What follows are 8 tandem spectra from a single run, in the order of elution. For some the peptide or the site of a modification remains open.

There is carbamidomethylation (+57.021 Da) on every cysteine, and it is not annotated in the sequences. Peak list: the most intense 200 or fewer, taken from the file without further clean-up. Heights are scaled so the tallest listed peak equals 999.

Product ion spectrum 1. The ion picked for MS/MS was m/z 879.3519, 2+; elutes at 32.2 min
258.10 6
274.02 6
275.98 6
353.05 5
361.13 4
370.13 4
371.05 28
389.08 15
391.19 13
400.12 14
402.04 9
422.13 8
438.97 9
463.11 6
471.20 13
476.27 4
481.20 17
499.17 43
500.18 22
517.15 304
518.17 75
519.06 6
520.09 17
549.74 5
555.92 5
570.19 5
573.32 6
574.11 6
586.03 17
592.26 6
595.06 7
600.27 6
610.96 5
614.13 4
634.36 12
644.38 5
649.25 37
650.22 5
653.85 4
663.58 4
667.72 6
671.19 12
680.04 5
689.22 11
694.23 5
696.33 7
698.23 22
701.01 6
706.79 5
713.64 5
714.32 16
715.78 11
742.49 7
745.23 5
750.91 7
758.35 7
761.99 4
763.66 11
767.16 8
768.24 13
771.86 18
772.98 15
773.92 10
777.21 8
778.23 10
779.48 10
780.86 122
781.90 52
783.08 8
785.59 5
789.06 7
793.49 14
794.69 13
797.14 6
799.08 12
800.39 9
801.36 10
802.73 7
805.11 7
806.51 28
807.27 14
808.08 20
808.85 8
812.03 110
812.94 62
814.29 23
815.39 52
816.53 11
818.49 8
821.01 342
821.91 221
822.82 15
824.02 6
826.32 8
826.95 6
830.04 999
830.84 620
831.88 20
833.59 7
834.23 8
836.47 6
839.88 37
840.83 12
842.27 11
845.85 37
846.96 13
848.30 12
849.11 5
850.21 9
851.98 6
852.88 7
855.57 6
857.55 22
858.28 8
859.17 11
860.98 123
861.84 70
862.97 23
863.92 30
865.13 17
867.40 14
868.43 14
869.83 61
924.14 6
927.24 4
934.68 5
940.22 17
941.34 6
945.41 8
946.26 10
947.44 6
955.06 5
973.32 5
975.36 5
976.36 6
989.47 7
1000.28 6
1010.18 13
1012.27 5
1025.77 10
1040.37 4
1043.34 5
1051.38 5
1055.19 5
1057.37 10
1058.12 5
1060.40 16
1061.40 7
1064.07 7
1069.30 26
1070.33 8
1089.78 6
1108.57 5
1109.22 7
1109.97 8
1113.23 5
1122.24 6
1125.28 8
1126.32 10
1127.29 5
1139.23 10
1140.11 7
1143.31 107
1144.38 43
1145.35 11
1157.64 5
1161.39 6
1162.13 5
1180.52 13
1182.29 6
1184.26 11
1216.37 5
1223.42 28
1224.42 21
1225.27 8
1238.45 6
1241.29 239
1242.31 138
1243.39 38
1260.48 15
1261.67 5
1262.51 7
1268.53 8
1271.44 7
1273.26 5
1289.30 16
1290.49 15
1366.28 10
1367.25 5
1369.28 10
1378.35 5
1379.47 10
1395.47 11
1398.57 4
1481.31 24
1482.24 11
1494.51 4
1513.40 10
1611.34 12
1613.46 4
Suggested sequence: RS[+79.9663]SSAENQEGDPGTDK
Certainty: 0.40
Other candidates: RSS[+79.9663]SAENQEGDPGTDK [0.40]; RSSS[+79.9663]AENQEGDPGTDK [0.15]
Peak annotations (first sequence):
| m/z | ion |
|---|---|
| 517.15 | y5 |
| 698.23 | b6 |
| 812.03 | b7 |
| 1069.30 | b9 |
| 1241.29 | b11 |
| 499.17 | y5-H2O |
| 1143.31 | b11-H3PO4 |
| 1223.42 | b11-H2O |
| 649.25 | b13-H3PO4 2+ |
| 830.04 | parent-H3PO4 2+ |
| 518.17 | y5 13C |
| 812.94 | b7 13C |
| 1070.33 | b9 13C |
| 1144.38 | b11-H3PO4 13C |
| 1242.31 | b11 13C |

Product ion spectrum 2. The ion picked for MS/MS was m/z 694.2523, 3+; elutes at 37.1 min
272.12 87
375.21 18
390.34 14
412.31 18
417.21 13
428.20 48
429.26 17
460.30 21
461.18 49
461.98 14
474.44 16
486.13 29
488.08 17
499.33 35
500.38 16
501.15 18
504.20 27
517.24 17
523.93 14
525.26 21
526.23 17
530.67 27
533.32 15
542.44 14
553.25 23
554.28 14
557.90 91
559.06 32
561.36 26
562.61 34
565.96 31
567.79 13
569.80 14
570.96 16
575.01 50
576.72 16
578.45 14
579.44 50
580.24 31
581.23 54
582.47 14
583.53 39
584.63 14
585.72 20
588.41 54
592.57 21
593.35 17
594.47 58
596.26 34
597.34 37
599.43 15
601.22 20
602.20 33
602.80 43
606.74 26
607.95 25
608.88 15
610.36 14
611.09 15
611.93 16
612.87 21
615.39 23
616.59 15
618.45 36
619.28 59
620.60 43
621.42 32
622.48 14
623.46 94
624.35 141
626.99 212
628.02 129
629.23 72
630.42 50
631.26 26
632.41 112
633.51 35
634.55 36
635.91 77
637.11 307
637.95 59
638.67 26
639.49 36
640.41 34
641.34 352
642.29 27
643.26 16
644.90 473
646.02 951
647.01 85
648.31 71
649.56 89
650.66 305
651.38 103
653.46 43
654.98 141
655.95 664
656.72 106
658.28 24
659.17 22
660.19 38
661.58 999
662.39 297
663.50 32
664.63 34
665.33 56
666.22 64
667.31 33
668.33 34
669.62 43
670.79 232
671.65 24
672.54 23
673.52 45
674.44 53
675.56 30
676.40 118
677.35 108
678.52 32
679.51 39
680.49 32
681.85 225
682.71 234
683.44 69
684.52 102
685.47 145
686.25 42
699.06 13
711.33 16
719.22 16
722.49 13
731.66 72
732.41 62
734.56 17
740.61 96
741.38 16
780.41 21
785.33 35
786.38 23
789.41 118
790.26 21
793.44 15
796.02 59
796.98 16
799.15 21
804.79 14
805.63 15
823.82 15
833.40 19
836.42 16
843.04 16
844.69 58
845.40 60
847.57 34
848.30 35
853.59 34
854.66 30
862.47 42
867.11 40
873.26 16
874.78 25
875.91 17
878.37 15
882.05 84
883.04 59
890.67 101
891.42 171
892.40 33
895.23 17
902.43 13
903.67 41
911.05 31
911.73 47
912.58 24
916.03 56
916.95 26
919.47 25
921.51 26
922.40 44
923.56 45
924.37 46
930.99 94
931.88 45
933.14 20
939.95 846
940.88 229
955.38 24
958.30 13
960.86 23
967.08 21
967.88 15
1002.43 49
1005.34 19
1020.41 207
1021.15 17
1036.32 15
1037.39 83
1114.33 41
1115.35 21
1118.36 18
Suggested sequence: AMGDEDS[+79.9663]GDSDTS[+79.9663]PKPSPK
Certainty: 0.60
Other candidates: AMGDEDSGDS[+79.9663]DTS[+79.9663]PKPSPK [0.15]; AMGDEDS[+79.9663]GDSDT[+79.9663]SPKPSPK [0.10]; AMGDEDS[+79.9663]GDSDTSPKPS[+79.9663]PK [0.05]
Peak annotations (first sequence):
| m/z | ion |
|---|---|
| 428.20 | y4 |
| 653.46 | y6 |
| 921.51 | y8 |
| 789.41 | y14 2+ |
| 939.95 | y17 2+ |
| 626.99 | y17 3+ |
| 670.79 | y18 3+ |
| 504.20 | b5 |
| 619.28 | b6 |
| 682.71 | y13-H3PO4 2+ |
| 740.61 | y14-H3PO4 2+ |
| 930.99 | y17-H2O 2+ |
| 661.58 | parent-H3PO4 3+ |
| 429.26 | y4 13C |

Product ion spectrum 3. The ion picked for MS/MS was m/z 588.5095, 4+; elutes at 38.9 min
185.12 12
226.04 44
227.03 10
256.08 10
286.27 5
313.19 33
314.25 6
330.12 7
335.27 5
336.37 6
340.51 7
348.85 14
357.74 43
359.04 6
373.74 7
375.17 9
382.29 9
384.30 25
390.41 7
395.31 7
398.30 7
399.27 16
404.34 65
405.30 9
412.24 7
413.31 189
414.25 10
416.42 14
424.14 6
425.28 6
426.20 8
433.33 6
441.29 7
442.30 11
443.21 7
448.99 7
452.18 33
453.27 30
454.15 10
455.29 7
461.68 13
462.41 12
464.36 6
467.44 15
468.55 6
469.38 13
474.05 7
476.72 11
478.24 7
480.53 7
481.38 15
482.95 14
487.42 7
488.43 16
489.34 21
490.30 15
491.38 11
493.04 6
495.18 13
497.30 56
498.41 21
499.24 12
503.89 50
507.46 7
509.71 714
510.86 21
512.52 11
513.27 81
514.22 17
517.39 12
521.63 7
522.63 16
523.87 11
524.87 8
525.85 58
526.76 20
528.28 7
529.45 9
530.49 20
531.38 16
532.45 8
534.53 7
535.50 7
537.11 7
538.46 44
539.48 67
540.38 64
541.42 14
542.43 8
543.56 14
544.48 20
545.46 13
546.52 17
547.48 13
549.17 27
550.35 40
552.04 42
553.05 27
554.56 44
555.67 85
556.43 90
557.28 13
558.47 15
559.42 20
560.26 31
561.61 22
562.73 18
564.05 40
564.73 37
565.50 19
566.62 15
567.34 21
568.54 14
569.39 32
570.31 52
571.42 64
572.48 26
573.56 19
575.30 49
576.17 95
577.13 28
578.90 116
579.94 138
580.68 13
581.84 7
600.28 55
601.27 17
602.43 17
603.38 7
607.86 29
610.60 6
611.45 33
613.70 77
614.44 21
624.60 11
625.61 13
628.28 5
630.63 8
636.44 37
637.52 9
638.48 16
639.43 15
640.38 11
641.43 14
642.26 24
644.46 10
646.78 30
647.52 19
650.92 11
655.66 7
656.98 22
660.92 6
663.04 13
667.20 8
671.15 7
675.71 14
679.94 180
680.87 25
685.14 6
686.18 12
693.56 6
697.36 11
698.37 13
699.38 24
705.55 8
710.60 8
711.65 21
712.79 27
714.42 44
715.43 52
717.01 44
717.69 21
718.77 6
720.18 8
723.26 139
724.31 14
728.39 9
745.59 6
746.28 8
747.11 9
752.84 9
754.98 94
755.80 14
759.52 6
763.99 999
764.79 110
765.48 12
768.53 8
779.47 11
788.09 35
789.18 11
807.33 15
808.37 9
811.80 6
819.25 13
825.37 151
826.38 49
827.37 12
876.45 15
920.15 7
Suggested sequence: LAAGAESPQPASGNS[+79.9663]PSEDDRSK
Certainty: 0.65
Other candidates: LAAGAESPQPASGNSPSEDDRS[+79.9663]K [0.25]; LAAGAESPQPAS[+79.9663]GNSPSEDDRSK [0.05]
Peak annotations (first sequence):
| m/z | ion |
|---|---|
| 679.94 | y12 2+ |
| 763.99 | y14 2+ |
| 509.71 | y14 3+ |
| 723.26 | y21 3+ |
| 313.19 | b4 |
| 384.30 | b5 |
| 513.27 | b6 |
| 600.28 | b7 |
| 825.37 | b9 |
| 413.31 | b9 2+ |
| 754.98 | y14-H2O 2+ |
| 578.90 | y16-H2O 3+ or y16-NH3 3+ |
| 514.22 | b6 13C |
| 601.27 | b7 13C |
| 826.38 | b9 13C |

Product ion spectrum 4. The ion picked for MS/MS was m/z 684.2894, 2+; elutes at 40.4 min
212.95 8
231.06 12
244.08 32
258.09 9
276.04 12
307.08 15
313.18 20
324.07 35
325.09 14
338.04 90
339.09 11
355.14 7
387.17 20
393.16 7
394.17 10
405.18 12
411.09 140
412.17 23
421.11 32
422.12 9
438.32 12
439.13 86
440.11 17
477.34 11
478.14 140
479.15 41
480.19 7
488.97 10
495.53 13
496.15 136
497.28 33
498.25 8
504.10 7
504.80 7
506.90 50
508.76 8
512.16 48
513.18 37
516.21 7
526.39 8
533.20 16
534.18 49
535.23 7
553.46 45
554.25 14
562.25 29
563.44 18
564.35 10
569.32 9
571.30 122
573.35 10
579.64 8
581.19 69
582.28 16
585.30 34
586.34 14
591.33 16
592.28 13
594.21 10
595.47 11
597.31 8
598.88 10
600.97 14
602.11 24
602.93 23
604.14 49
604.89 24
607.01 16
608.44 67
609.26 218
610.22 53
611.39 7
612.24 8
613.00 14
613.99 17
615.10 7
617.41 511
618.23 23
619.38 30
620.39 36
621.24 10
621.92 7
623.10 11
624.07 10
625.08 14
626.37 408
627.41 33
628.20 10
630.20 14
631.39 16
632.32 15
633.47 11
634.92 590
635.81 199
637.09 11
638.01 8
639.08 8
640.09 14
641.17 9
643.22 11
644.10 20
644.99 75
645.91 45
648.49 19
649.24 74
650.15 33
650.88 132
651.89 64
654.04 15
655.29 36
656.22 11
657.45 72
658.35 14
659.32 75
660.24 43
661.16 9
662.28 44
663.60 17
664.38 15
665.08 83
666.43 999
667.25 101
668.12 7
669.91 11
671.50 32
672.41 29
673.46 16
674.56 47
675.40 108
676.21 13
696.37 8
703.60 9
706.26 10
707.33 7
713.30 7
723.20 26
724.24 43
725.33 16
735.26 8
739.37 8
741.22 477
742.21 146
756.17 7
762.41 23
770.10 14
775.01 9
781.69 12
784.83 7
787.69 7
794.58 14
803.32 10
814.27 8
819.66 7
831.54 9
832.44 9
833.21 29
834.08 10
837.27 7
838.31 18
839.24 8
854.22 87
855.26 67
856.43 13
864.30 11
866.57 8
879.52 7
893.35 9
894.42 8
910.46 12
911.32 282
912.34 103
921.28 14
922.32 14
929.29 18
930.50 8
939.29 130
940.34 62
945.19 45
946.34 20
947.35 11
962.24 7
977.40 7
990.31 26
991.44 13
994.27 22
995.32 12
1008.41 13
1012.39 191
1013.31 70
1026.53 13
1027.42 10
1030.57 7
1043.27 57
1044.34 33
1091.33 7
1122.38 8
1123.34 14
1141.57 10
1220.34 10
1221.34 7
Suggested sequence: EPETGLDNTS[+79.9663]PK
Certainty: 0.99
Mods: phosphorylation on S10
Formula: C53H87N14O26P
Theoretical neutral mass: 1366.5654 Da
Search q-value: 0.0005
Peak annotations:
| m/z | ion |
|---|---|
| 244.08 | y2 |
| 411.09 | y3 |
| 512.16 | y4 |
| 626.37 | y5 |
| 741.22 | y6 |
| 854.22 | y7 |
| 911.32 | y8 |
| 1012.39 | y9 |
| 571.30 | y10 2+ |
| 723.20 | y6-H2O |
| 994.27 | y9-H2O |
| 338.04 | b3-H2O |
| 439.13 | b4-H2O |
| 496.15 | b5-H2O |
| 609.26 | b6-H2O |
| 939.29 | b9-H2O |
| 634.92 | parent-H3PO4 2+ |
| 675.40 | parent-H2O 2+ |
| 412.17 | y3 13C |
| 440.11 | b4-H2O 13C |
| 497.28 | b5-H2O 13C |
| 610.22 | b6-H2O 13C |
| 627.41 | y5 13C |
| 912.34 | y8 13C |
| 995.32 | y9-H2O 13C |
| 1013.31 | y9 13C |

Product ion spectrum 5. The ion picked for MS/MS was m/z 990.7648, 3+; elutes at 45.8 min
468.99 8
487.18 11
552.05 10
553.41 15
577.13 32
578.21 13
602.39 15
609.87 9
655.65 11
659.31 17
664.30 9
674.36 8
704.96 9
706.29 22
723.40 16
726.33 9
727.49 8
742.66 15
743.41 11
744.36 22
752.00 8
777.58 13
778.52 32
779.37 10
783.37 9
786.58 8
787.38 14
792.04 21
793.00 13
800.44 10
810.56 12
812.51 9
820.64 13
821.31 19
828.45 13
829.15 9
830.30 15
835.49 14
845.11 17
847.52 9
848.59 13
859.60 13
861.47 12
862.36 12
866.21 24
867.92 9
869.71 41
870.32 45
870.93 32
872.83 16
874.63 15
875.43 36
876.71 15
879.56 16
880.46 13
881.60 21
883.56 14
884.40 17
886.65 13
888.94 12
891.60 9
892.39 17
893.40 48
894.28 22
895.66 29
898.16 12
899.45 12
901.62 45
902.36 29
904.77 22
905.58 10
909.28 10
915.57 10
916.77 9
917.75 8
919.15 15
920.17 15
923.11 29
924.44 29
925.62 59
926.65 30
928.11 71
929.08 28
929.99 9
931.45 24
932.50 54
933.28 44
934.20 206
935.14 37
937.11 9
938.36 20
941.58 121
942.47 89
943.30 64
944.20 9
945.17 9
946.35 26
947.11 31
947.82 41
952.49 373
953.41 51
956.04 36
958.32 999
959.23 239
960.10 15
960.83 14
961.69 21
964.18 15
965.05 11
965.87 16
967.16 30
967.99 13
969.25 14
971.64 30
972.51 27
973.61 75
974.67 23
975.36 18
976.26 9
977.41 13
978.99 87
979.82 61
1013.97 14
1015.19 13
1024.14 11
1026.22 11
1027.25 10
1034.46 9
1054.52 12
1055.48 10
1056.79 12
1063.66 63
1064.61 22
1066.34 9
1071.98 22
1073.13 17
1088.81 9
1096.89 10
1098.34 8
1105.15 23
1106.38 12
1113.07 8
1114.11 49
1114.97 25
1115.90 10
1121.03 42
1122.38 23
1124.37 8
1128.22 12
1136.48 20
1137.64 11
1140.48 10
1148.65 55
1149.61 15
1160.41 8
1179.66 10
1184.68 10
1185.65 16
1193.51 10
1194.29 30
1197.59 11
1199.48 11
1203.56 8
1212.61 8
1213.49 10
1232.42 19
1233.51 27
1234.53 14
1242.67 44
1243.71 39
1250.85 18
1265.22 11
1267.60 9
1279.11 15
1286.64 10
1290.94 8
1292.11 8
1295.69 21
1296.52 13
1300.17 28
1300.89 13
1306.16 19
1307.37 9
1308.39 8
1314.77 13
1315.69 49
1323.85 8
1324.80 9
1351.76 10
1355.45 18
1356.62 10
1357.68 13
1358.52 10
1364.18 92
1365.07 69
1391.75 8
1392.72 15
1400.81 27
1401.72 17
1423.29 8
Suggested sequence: AVSNDNEDTNGDGVHEITSRDS[+79.9663]PVHPK
Certainty: 0.95
Mods: phosphorylation on S22
Formula: C117H185N38O51P
Theoretical neutral mass: 2969.2789 Da
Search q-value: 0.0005
Peak annotations:
| m/z | ion |
|---|---|
| 744.36 | y6 |
| 792.04 | y13 2+ |
| 956.04 | y17 2+ |
| 1063.66 | y19 2+ |
| 1121.03 | y20 2+ |
| 1242.67 | y22 2+ |
| 1300.17 | y23 2+ |
| 934.20 | y25 3+ |
| 946.35 | b9 |
| 1114.11 | b21 2+ |
| 1295.69 | b24 2+ |
| 1364.18 | b25 2+ |
| 1148.65 | b22-H3PO4 2+ |
| 958.32 | parent-H3PO4 3+ |

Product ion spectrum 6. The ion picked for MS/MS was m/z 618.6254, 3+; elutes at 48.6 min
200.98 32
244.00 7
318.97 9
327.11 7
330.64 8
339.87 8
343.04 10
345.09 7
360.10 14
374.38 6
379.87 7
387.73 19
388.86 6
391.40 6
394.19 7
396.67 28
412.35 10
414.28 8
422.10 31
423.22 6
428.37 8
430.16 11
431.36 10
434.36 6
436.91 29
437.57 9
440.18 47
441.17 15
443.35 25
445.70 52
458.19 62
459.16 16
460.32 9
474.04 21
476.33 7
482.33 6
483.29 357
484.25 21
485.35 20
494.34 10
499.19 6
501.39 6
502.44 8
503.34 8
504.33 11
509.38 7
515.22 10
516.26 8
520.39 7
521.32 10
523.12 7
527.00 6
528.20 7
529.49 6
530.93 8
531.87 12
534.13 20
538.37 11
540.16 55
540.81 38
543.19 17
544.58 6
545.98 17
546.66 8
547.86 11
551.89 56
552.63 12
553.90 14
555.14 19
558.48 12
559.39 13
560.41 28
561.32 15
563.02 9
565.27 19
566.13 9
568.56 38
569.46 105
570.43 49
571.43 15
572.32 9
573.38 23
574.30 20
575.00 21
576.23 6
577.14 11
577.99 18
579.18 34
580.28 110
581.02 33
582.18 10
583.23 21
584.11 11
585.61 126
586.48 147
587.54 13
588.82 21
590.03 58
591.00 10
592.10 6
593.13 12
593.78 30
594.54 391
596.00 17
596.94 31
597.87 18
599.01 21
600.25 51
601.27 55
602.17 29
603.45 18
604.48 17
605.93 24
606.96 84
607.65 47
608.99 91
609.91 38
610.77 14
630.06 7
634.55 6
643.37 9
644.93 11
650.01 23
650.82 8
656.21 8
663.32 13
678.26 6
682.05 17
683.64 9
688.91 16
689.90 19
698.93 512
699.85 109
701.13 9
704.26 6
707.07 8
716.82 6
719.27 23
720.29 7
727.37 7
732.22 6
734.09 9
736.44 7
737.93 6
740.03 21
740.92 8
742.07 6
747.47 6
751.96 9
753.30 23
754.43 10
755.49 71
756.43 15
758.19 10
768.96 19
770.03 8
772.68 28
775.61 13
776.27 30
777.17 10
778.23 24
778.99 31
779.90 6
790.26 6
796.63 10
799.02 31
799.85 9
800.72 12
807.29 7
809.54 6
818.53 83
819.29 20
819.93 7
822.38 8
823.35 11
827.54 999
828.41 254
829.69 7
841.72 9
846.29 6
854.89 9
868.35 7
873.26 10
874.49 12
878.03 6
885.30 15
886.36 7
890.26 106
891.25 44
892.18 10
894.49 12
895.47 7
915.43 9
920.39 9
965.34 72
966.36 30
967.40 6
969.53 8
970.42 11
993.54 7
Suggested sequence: SIGSLPEREPSASTS[+79.9663]QK
Certainty: 0.55
Other candidates: SIGSLPEREPSAST[+79.9663]SQK [0.30]; SIGSLPEREPSAS[+79.9663]TSQK [0.10]
Peak annotations (first sequence):
| m/z | ion |
|---|---|
| 443.35 | y8 2+ |
| 585.61 | y10 2+ |
| 698.93 | y12 2+ |
| 755.49 | y13 2+ |
| 799.02 | y14 2+ |
| 827.54 | y15 2+ |
| 200.98 | b2 |
| 458.19 | b5 |
| 601.27 | y11-H3PO4 2+ |
| 818.53 | y15-H2O 2+ |
| 459.16 | b5 13C |

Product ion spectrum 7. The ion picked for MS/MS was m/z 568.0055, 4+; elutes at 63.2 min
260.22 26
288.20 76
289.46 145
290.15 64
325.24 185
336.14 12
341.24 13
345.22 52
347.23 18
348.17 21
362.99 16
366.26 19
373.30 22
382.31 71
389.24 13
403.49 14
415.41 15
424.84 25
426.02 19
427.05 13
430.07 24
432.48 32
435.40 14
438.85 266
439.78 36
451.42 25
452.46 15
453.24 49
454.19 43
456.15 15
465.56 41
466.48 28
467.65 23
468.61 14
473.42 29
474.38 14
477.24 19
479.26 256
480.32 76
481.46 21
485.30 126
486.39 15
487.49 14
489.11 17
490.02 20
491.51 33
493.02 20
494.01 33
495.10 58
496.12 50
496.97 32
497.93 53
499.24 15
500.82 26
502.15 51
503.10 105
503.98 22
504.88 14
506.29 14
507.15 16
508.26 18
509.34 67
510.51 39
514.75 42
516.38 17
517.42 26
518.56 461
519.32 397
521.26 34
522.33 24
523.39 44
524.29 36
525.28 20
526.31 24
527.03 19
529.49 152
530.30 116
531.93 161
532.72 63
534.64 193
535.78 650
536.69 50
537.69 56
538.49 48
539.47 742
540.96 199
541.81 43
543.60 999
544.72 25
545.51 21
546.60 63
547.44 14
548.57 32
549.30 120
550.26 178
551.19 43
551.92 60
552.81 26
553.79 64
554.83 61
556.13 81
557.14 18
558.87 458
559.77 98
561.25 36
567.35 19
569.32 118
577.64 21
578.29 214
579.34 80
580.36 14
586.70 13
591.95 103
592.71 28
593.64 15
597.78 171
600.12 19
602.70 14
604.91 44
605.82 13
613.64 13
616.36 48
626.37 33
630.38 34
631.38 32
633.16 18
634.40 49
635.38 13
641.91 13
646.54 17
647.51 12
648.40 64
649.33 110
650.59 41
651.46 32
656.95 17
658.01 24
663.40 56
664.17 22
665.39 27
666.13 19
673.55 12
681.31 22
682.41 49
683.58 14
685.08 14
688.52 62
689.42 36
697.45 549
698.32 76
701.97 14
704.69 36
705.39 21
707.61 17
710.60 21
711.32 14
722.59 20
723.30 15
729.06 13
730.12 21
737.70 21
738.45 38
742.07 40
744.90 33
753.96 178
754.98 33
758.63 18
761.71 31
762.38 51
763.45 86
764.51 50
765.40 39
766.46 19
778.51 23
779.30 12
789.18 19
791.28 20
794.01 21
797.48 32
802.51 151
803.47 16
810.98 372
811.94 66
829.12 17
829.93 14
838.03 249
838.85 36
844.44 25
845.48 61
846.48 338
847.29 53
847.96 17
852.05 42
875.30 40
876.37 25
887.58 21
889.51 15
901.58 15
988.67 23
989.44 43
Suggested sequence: HGGGGIVANLS[+79.9663]EQS[+79.9663]LKDGVDR
Certainty: 0.99
Mods: phosphorylation on S11 and phosphorylation on S14
Formula: C87H147N29O38P2
Theoretical neutral mass: 2267.9937 Da
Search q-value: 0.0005
Peak annotations:
| m/z | ion |
|---|---|
| 290.15 | y2 |
| 561.25 | y5 |
| 802.51 | y7 |
| 485.30 | y8 2+ |
| 549.30 | y9 2+ |
| 697.45 | y11 2+ |
| 753.96 | y12 2+ |
| 503.10 | y12 3+ |
| 810.98 | y13 2+ |
| 846.48 | y14 2+ |
| 597.78 | y15 3+ |
| 479.26 | b6 |
| 578.29 | b7 |
| 649.33 | b8 |
| 325.24 | b8 2+ |
| 763.45 | b9 |
| 438.85 | b10 2+ |
| 550.26 | a7 |
| 543.60 | parent-H3PO4 4+ |
| 480.32 | b6 13C |
| 579.34 | b7 13C |
| 764.51 | b9 13C |
| 803.47 | y7 13C |

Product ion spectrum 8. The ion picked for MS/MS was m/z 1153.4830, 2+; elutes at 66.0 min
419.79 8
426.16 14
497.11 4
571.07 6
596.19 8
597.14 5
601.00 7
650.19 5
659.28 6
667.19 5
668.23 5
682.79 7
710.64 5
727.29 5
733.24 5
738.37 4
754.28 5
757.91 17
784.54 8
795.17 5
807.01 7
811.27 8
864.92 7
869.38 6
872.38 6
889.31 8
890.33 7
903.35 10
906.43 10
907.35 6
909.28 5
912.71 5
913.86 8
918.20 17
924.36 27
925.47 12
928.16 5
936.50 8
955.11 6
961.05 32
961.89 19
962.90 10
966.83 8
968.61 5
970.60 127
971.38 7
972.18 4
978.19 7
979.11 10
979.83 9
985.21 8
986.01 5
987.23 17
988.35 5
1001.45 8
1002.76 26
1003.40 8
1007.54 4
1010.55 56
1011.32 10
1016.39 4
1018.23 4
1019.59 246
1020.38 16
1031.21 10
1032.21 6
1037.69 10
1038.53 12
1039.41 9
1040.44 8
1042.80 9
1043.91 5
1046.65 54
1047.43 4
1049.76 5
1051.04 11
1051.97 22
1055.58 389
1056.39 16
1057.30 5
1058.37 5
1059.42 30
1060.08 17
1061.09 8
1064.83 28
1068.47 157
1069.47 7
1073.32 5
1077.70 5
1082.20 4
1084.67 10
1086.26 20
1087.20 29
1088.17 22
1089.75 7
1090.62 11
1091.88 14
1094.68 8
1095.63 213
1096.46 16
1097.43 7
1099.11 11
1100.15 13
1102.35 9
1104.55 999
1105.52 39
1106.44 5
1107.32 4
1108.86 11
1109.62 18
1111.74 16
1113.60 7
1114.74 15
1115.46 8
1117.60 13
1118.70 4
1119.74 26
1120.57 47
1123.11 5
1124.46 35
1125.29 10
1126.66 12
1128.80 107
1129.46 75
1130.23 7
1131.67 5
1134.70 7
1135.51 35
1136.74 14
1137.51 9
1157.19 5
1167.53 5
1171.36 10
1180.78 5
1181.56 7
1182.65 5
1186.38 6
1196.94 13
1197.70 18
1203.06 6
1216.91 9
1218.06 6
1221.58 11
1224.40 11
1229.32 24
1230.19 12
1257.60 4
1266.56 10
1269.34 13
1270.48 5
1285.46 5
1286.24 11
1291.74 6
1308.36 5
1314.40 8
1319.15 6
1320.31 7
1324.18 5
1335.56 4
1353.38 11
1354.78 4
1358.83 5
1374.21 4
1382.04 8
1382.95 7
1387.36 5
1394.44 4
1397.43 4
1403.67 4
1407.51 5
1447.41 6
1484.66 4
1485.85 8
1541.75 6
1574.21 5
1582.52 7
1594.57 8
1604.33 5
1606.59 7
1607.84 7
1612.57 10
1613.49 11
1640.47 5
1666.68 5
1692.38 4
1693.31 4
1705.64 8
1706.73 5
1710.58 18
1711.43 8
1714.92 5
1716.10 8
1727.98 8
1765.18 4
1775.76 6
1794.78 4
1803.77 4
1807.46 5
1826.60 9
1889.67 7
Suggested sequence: AVPNVDAGSIIS[+79.9663]DTERS[+79.9663]DDGK
Certainty: 0.50
Other candidates: AVPNVDAGSIISDT[+79.9663]ERS[+79.9663]DDGK [0.20]; AVPNVDAGSIIS[+79.9663]DT[+79.9663]ERSDDGK [0.15]
Peak annotations (first sequence):
| m/z | ion |
|---|---|
| 1068.47 | y19 2+ |
| 924.36 | b10 |
| 1051.97 | b19 2+ |
| 1059.42 | y19-H2O 2+ |
| 1002.76 | b19-H3PO4 2+ |
| 970.60 | y8-NH3 or y18-H3PO4 2+ |
| 1019.59 | b11-H2O or y19-H3PO4 2+ |
| 1104.55 | parent-H3PO4 2+ |
| 925.47 | b10 13C |

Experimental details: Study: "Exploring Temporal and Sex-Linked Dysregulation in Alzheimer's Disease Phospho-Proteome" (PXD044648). Sample species: Mus musculus. Digestion: trypsin. The spectra come from LTQ Orbitrap Elite, and fragmentation was by CID. Fragment tolerance: 0.5 m/z.